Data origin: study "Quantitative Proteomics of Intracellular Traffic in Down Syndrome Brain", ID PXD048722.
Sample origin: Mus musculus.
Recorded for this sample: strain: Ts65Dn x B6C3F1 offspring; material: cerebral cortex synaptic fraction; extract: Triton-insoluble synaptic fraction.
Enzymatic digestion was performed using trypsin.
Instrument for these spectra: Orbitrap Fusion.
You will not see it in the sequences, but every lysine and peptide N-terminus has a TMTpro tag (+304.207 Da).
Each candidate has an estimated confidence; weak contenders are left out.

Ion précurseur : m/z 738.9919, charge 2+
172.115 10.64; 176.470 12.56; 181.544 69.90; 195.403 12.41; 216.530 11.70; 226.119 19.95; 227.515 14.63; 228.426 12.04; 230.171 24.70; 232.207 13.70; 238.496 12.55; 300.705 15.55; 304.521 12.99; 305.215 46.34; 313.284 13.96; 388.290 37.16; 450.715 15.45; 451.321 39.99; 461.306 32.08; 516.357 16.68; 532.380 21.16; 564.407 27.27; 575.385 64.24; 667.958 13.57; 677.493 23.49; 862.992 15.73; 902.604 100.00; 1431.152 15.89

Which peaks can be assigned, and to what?
451.321  y1 +K
564.407  y2 +I
677.493  y3 +I
461.306  b1 +R
305.215  tag ion

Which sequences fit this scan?
RLEPIIK
Chance of being right: 95%

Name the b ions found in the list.
b1.

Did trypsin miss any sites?
After R1; 1 in total.